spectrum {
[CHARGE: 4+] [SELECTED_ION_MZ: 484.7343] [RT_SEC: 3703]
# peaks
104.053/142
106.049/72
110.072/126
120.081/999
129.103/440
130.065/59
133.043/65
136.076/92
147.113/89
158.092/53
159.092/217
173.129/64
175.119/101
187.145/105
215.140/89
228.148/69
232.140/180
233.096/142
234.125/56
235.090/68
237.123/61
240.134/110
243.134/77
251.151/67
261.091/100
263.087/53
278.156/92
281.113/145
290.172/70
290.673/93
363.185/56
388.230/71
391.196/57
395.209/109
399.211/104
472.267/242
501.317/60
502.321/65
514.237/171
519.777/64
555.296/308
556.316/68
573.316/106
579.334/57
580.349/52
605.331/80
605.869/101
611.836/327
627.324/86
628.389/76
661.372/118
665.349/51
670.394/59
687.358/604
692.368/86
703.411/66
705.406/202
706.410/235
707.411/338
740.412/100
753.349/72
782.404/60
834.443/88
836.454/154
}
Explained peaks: 175.119 [y1 +R], 399.211 [y3 +HS], 514.237 [y4 +D], 627.324 [y5 +L], 391.196 [b7^2+], 158.092 [y1-NH3], 110.072 [Imm-H], 159.092 [Imm-W]
Candidate sequences:
1) AKLHTDDDLNWLDHSR | 0.90
Elemental formula: C83H126N26O28 | Precursor error: -7.9 ppm | Matched intensity: 11% | Backbone bonds with an ion: 5 of 15 | Protein match: Talin-2 (Tln2, Q71LX4) | Taxon: Mus musculus | Order not shown by the fragments: A1-D7, D8-W11, H14-S15
Probably mixed in: MEGFIVNR [z=2] - 261.091 [b2], 388.230 [y3], 501.317 [y4], 705.406 [y6], 834.443 [y7]

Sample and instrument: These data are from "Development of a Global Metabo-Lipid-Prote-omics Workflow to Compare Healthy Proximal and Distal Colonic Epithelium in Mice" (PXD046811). Sample origin: Mus musculus. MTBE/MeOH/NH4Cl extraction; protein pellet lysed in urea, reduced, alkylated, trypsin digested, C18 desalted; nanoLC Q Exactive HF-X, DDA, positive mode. Conditions of this sample: genotype: wild type; health: healthy. The protease here was trypsin. MS instrument: Q Exactive HF-X | fragmentation: HCD.